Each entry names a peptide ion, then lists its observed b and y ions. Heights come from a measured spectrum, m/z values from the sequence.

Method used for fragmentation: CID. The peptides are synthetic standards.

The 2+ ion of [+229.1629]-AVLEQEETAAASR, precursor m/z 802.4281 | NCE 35
- 262.151 ... 30 y2
- 301.207 ... 500 b1
- 333.188 ... 50 y3
- 400.276 ... 690 b2
- 404.225 ... 110 y4
- 475.262 ... 110 y5
- 513.360 ... 540 b3
- 576.310 ... 530 y6
- 642.402 ... 880 b4
- 705.353 ... 550 y7
- 770.461 ... 440 b5
- 834.395 ... 260 y8
- 899.504 ... 480 b6
- 962.454 ... 640 y9
- 1028.546 ... 530 b7
- 1091.496 ... 670 y10
- 1129.594 ... 190 b8
- 1200.631 ... 180 b9
- 1204.580 ... 1000 y11
- 1271.668 ... 240 b10
- 1303.649 ... 610 y12
- 1342.705 ... 160 b11
- 1429.737 ... 130 b12

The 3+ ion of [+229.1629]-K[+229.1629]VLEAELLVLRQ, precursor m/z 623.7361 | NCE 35
- 294.218 ... 100 b1++
- 303.178 ... 20 y2
- 343.752 ... 120 b2++
- 400.294 ... 210 b3++
- 416.262 ... 50 y3
- 464.815 ... 450 b4++
- 500.334 ... 180 b5++
- 515.330 ... 140 y4
- 564.855 ... 1000 b6++
- 587.428 ... 60 b1
- 592.356 ... 30 y10++
- 628.414 ... 60 y5
- 677.939 ... 500 b8++
- 686.497 ... 20 b2
- 727.473 ... 200 b9++
- 741.498 ... 170 y6
- 784.015 ... 60 b10++
- 799.581 ... 20 b3
- 862.066 ... 40 b11++
- 870.541 ... 90 y7
- 928.623 ... 20 b4
- 941.578 ... 130 y8
- 999.660 ... 10 b5
- 1070.620 ... 80 y9
- 1128.703 ... 10 b6
- 1183.704 ... 50 y10
- 1282.773 ... 30 y11

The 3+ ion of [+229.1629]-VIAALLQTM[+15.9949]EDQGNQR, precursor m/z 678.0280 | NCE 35
- 303.178 ... 94 y2
- 329.239 ... 38 b1
- 417.220 ... 113 y3
- 442.323 ... 57 b2
- 474.242 ... 358 y4
- 497.206 ... 57 y8++
- 513.360 ... 94 b3
- 584.397 ... 264 b4
- 602.300 ... 283 y5
- 611.759 ... 38 y10++
- 668.302 ... 76 y11++
- 697.481 ... 547 b5
- 717.327 ... 38 y6
- 724.844 ... 38 y12++
- 795.881 ... 57 y14++
- 810.565 ... 509 b6
- 846.370 ... 906 y7
- 852.423 ... 302 y15++
- 938.624 ... 1000 b7
- 993.405 ... 113 y8
- 1039.671 ... 57 b8
- 1094.453 ... 113 y9
- 1186.707 ... 38 b9
- 1222.512 ... 38 y10

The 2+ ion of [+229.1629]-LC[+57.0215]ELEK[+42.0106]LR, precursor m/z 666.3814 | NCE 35
- 288.203 ... 20 y2
- 343.254 ... 340 b1
- 458.309 ... 730 y3
- 495.258 ... 20 y7++
- 503.285 ... 210 b2
- 522.784 ... 70 b6++
- 587.351 ... 120 y4
- 632.328 ... 700 b3
- 700.435 ... 590 y5
- 745.412 ... 340 b4
- 829.478 ... 230 y6
- 874.454 ... 1000 b5
- 989.508 ... 850 y7
- 1044.560 ... 690 b6
- 1157.644 ... 440 b7

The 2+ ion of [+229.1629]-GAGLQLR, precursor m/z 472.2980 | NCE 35
- 175.119 ... 460 y1
- 287.192 ... 70 b1
- 288.203 ... 90 y2
- 358.229 ... 110 b2
- 415.250 ... 230 b3
- 416.262 ... 80 y3
- 528.334 ... 440 b4
- 529.346 ... 160 y4
- 586.367 ... 130 y5
- 656.393 ... 1000 b5
- 657.404 ... 370 y6
- 769.477 ... 630 b6

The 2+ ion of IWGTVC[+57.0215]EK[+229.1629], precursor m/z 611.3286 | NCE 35
- 300.171 ... 110 b2
- 357.192 ... 30 b3
- 376.276 ... 150 y1
- 382.712 ... 20 y4++
- 458.240 ... 80 b4
- 461.747 ... 60 y6++
- 505.318 ... 120 y2
- 554.787 ... 210 y7++
- 557.308 ... 1000 b5
- 665.349 ... 500 y3
- 717.339 ... 20 b6
- 764.417 ... 270 y4
- 846.381 ... 60 b7
- 865.465 ... 60 y5
- 922.487 ... 440 y6

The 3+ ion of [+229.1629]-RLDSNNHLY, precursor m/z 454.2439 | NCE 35
- 182.081 ... 20 y1
- 295.165 ... 60 y2
- 307.695 ... 100 b3++
- 351.211 ... 20 b4++
- 465.254 ... 150 b6++
- 533.783 ... 1000 b7++
- 590.325 ... 50 b8++
- 747.342 ... 20 y6

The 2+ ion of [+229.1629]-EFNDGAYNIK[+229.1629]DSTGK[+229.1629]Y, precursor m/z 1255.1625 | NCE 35
- 359.213 ... 20 b1
- 506.281 ... 50 b2
- 539.339 ... 30 y2
- 596.361 ... 70 y3
- 620.324 ... 100 b3
- 685.408 ... 10 y8++
- 697.408 ... 50 y4
- 735.351 ... 1000 b4
- 742.430 ... 40 y9++
- 784.440 ... 850 y5
- 792.373 ... 80 b5
- 805.933 ... 20 b10++
- 823.961 ... 70 y10++
- 859.480 ... 30 y11++
- 863.410 ... 440 b6
- 887.991 ... 700 y12++
- 899.467 ... 170 y6
- 906.962 ... 10 b12++
- 945.504 ... 60 y13++
- 957.486 ... 20 b13++
- 985.997 ... 60 b14++
- 1002.526 ... 60 y14++
- 1026.473 ... 100 b7
- 1076.060 ... 160 y15++
- 1140.516 ... 220 b8
- 1164.626 ... 480 b15++
- 1256.725 ... 20 y7
- 1369.809 ... 110 y8
- 1483.852 ... 170 y9
- 1610.858 ... 120 b10
- 1646.915 ... 90 y10
- 1717.953 ... 20 y11
- 1725.885 ... 610 b11
- 1774.974 ... 690 y12
- 1812.917 ... 20 b12
- 1890.001 ... 50 y13
- 1913.964 ... 20 b13
- 1970.986 ... 20 b14

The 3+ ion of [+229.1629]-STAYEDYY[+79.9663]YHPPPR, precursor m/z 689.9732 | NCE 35
- 233.642 ... 20 y4++
- 272.172 ... 30 y2
- 302.172 ... 20 y5++
- 317.202 ... 10 b1
- 369.224 ... 110 y3
- 383.703 ... 20 y6++
- 418.250 ... 10 b2
- 466.277 ... 1000 y4
- 489.287 ... 60 b3
- 505.218 ... 50 y7++
- 586.750 ... 210 y8++
- 603.336 ... 130 y5
- 644.263 ... 110 y9++
- 652.350 ... 140 b4
- 708.785 ... 40 y10++
- 766.399 ... 80 y6
- 781.393 ... 120 b5
- 790.316 ... 30 y11++
- 801.821 ... 630 b10++
- 825.835 ... 10 y12++
- 850.348 ... 70 b11++
- 876.359 ... 10 y13++
- 896.420 ... 310 b6
- 898.874 ... 50 b12++
- 947.400 ... 40 b13++
- 1009.429 ... 50 y7
- 1059.483 ... 80 b7
- 1172.492 ... 10 y8
- 1287.519 ... 10 y9
- 1302.513 ... 90 b8
- 1465.576 ... 150 b9

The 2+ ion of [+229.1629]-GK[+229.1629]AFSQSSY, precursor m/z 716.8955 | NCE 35
- 269.113 ... 10 y2
- 431.781 ... 200 b4++
- 475.297 ... 160 b5++
- 484.204 ... 90 y4
- 539.326 ... 860 b6++
- 571.236 ... 20 y5
- 573.803 ... 130 y8++
- 582.843 ... 1000 b7++
- 626.359 ... 960 b8++
- 644.450 ... 120 b2
- 862.555 ... 150 b4
- 949.587 ... 90 b5
- 1077.646 ... 70 b6
- 1146.599 ... 20 y8
- 1164.678 ... 20 b7